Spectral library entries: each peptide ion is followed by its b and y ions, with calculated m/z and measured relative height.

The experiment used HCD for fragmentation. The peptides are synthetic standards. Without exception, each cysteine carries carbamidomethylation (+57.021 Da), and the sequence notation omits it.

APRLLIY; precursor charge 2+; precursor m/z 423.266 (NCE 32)
• 182.081 — 44 <y1>
• 295.165 — 4 <y2>
• 325.198 — 8 <b3>
• 438.282 — 19 <b4>
• 551.366 — 100 <b5>
• 664.450 — 34 <b6>
• 677.434 — 2 <y5>
• 774.487 — 3 <y6>

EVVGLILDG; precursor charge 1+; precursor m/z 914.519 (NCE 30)
• 229.118 — 32 <b2>
• 304.150 — 13 <y3>
• 328.187 — 10 <b3>
• 385.208 — 58 <b4>
• 417.234 — 4 <y4>
• 498.292 — 100 <b5>
• 611.376 — 31 <b6>

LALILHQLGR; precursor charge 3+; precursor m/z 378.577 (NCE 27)
• 175.119 — 5 <y1>
• 185.128 — 56 <b2>
• 232.140 — 10 <y2>
• 298.213 — 25 <b3>
• 305.675 — 89 <y5²⁺>
• 345.224 — 18 <y3>
• 362.217 — 75 <y6²⁺>
• 411.297 — 3 <b4>
• 418.759 — 46 <y7²⁺>
• 473.283 — 67 <y4>
• 475.301 — 64 <y8²⁺>
• 510.819 — 55 <y9²⁺>
• 610.342 — 100 <y5>
• 723.426 — 89 <y6>
• 836.510 — 21 <y7>

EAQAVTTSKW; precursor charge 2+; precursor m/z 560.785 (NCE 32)
• 201.087 — 14 <b2>
• 205.097 — 29 <y1>
• 311.663 — 2 <y5²⁺>
• 329.146 — 34 <b3>
• 333.192 — 40 <y2>
• 400.183 — 24 <b4>
• 420.224 — 34 <y3>
• 460.745 — 3 <y8²⁺>
• 499.251 — 5 <b5>
• 521.272 — 33 <y4>
• 622.320 — 100 <y5>
• 721.388 — 43 <y6>
• 792.425 — 45 <y7>
• 920.484 — 10 <y8>
• 991.521 — 2 <y9>

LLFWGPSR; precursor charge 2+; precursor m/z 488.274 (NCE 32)
• 175.119 — 4 <y1>
• 227.175 — 41 <b2>
• 301.656 — 2 <y5²⁺>
• 359.204 — 9 <y3>
• 374.244 — 5 <b3>
• 375.190 — 4 <y6²⁺>
• 416.225 — 73 <y4>
• 560.323 — 2 <b4>
• 602.305 — 69 <y5>
• 749.373 — 100 <y6>
• 862.457 — 13 <y7>

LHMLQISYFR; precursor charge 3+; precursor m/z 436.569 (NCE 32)
• 175.119 — 17 <y1>
• 251.150 — 37 <b2>
• 286.645 — 1 <y4²⁺>
• 312.170 — 2 <b5²⁺>
• 322.187 — 25 <y2>
• 382.191 — 57 <b3>
• 485.251 — 43 <y3>
• 495.275 — 26 <b4>
• 572.283 — 100 <y4>
• 623.333 — 28 <b5>
• 685.367 — 23 <y5>
• 736.417 — 3 <b6>

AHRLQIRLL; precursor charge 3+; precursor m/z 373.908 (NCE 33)
• 132.102 — 14 <y1>
• 183.106 — 10 <b3²⁺>
• 209.103 — 31 <b2>
• 245.186 — 7 <y2>
• 303.677 — 8 <b5²⁺>
• 365.204 — 16 <b3>
• 401.287 — 20 <y3>
• 438.270 — 5 <b7²⁺>
• 456.311 — 75 <y7²⁺>
• 478.288 — 5 <b4>
• 514.371 — 27 <y4>
• 524.841 — 100 <y8²⁺>
• 606.347 — 9 <b5>
• 642.430 — 30 <y5>
• 755.514 — 22 <y6>

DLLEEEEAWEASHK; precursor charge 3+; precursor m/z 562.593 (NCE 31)
• 147.113 — 13 <y1>
• 229.118 — 100 <b2>
• 284.172 — 19 <y2>
• 342.202 — 11 <b3>
• 371.204 — 26 <y3>
• 379.185 — 6 <y6²⁺>
• 414.704 — 7 <y7²⁺>
• 442.241 — 42 <y4>
• 471.245 — 2 <b4>
• 479.225 — 6 <y8²⁺>
• 543.746 — 12 <y9²⁺>
• 571.283 — 62 <y5>
• 608.267 — 36 <y10²⁺>
• 672.789 — 49 <y11²⁺>
• 729.330 — 77 <b6>
• 757.363 — 74 <y6>
• 828.400 — 59 <y7>
• 858.373 — 2 <b7>
• 957.442 — 36 <y8>
• 1086.485 — 30 <y9>
• 1215.528 — 32 <y10>
• 1344.570 — 5 <y11>

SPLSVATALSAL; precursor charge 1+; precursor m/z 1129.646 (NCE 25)
• 290.171 — 1 <y3>
• 298.176 — 8 <b3>
• 385.208 — 8 <b4>
• 474.292 — 1 <y5>
• 484.277 — 15 <b5>
• 555.314 — 42 <b6>
• 575.340 — 6 <y6>
• 646.377 — 12 <y7>
• 656.361 — 31 <b7>
• 727.398 — 72 <b8>
• 745.445 — 2 <y8>
• 832.477 — 2 <y9>
• 840.483 — 100 <b9>
• 927.515 — 43 <b10>
• 998.552 — 26 <b11>

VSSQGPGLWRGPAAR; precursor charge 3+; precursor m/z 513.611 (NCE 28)
• 175.119 — 2 <y1>
• 187.108 — 15 <b2>
• 402.198 — 1 <b4>
• 407.228 — 4 <y7²⁺>
• 463.770 — 1 <y8²⁺>
• 471.267 — 2 <y5>
• 492.280 — 2 <y9²⁺>
• 540.807 — 34 <y10²⁺>
• 569.317 — 87 <y11²⁺>
• 633.347 — 25 <y12²⁺>
• 676.863 — 100 <y13²⁺>
• 720.379 — 91 <y14²⁺>
• 726.378 — 1 <b8>